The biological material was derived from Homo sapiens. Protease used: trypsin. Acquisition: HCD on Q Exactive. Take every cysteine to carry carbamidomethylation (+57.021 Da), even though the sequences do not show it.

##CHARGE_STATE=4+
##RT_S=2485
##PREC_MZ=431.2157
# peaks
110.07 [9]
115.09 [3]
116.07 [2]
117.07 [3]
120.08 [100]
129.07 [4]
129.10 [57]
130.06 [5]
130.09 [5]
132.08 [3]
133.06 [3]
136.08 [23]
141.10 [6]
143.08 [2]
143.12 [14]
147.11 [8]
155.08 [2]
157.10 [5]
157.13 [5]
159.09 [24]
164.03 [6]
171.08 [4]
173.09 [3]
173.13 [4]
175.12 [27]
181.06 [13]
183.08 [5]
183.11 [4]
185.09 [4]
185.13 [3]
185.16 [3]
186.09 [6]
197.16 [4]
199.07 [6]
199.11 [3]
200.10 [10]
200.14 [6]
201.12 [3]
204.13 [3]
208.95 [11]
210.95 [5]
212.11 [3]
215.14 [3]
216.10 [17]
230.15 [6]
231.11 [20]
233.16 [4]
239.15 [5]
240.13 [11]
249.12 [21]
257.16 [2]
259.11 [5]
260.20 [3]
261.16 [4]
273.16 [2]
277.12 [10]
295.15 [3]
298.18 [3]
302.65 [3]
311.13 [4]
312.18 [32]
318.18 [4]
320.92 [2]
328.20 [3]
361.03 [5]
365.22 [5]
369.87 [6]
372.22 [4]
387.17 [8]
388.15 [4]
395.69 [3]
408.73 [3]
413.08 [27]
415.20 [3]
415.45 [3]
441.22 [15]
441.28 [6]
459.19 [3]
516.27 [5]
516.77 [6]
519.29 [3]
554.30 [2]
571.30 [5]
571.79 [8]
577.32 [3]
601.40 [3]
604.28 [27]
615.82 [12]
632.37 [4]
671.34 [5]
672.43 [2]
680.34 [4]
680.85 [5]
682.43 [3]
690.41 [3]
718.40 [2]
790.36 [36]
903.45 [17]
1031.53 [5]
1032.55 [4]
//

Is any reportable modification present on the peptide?
None.

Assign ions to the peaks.
120.08 is imm(F); 790.36 is y5; 312.18 is y2; 604.28 is y4; 175.12 is y1; 159.09 is imm(W); 136.08 is imm(Y); 249.12 is internal FE-CO; 903.45 is y6; 216.10 is b2; 441.22 is y3; 615.82 is y9++; 277.12 is internal FE; 200.10 is internal AQ; 110.07 is imm(H); 387.17 is y5-NH3++; 571.79 is y8-NH3++; 199.07 is b2-NH3; 441.28 is internal AQKI; 571.30 is y8-H2O++; 259.11 is internal FE-H2O; 671.34 is y10-H2O++; 680.85 is y10++ iso1; 516.27 is y7++; 680.34 is y10++; 395.69 is y5++; 212.11 is y3-H2O++; 302.65 is y4++; 328.20 is internal AQK; 295.15 is y2-NH3; 257.16 is internal QK

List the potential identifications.
SQFEAQKIWYEHR 99%

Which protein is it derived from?
Isocitrate dehydrogenase [NADP] cytoplasmic (IDH1, O75874), residues 237 to 249.

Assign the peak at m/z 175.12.
Identity of m/z 175.12: y1 - the last residue (R), charge 1+.

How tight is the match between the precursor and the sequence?
Since the calculated m/z is 431.2153, the error works out to +0.9 ppm.